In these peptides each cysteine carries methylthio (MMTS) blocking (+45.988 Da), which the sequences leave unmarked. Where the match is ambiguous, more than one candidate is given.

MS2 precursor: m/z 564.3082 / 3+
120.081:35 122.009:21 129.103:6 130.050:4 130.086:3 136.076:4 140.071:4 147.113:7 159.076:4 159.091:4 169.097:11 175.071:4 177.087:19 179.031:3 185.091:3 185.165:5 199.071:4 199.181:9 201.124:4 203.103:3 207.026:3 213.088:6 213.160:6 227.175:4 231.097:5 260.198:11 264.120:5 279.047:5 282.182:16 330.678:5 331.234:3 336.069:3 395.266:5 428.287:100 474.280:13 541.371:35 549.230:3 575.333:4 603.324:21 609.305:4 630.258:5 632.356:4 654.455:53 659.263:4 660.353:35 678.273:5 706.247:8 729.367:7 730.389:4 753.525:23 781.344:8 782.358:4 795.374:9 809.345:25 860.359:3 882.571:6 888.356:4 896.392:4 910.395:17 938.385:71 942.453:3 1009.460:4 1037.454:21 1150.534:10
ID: RFGLEGCEVLIPALK, 0.99
PTMs: only the fixed ones
Precursor error: +4.8 ppm
Share of listed intensity explained: 78%
Backbone bonds with an ion: 11 of 14
Protein match: 2-oxoglutarate dehydrogenase complex component E1 (Ogdh, Q5XI78)
Protein's organism: Rattus norvegicus
Order taken from the database: R1-L4
Interpreted peaks: imm. F at 120.081 | y1-H2O at 129.103 | y1-NH3 at 130.086 | y1 at 147.113 | int PA at 169.097 | int GC-CO at 179.031 | int VL-CO at 185.165 | int LI-CO at 199.181 | int GC at 207.026 | int VL at 213.160 | int LI at 227.175 | y2 at 260.198 | int CE at 279.047 | int IPA at 282.182 | b6 2+ at 330.678 | y3 at 331.234 | int EGC at 336.069 | int LIPA at 395.266 | y4 at 428.287 | b4 at 474.280 | y5 at 541.371 | a5 at 575.333 | b5 at 603.324 | a6 at 632.356 | y6 at 654.455 | b6 at 660.353 | y7 at 753.525 | a7 at 781.344 | b7 at 809.345 | y8 at 882.571 | a8 at 910.395 | b8 at 938.385 | a9 at 1009.460 | b9 at 1037.454 | b10 at 1150.534

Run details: The biological material was derived from Rattus norvegicus. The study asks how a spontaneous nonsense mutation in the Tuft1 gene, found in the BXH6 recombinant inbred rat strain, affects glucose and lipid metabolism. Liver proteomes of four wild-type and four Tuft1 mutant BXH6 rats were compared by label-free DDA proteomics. Recorded for this sample: strain: BXH6 recombinant inbred; material: liver; genotype: wild type. Proteolysis was carried out with trypsin. For these measurements the instrument was Orbitrap Exploris 480 and fragmentation was done by HCD.